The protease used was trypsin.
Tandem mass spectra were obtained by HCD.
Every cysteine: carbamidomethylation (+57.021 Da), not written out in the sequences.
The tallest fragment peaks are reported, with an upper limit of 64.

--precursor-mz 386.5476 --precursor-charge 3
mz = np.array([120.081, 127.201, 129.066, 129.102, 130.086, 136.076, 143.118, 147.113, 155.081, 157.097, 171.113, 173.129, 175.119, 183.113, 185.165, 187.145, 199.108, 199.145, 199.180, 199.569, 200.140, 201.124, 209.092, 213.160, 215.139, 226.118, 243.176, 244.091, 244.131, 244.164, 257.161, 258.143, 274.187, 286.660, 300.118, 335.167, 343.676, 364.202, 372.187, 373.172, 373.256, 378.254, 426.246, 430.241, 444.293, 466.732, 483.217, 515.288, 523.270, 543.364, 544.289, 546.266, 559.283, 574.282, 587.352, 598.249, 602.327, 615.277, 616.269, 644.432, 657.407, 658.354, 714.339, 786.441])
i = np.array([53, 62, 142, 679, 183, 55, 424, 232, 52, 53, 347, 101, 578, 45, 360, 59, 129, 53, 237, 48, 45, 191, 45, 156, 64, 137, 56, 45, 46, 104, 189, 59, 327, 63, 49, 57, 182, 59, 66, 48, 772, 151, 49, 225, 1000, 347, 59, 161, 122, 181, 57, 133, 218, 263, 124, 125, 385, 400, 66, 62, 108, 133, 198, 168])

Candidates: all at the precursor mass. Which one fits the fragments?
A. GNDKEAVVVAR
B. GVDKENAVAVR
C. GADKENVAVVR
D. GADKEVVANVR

The answer is GADKENVAVVR, option C. Matched ions (b and y): 5 for A, 5 for B, 13 for C and 8 for D.

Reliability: 0.99
Explained peaks: 175.119: y1+, 274.187: y2+, 373.256: y3+, 444.293: y4+, 543.364: y5+, 657.407: y6+, 786.441: y7+, 515.288: y9++, 129.066: b2+, 244.091: b3+, 372.187: b4+, 615.277: b6+, 714.339: b7+, 257.161: y2-NH3+, 483.217: b5-H2O+, 598.249: b6-NH3+, 373.172: internal-DKE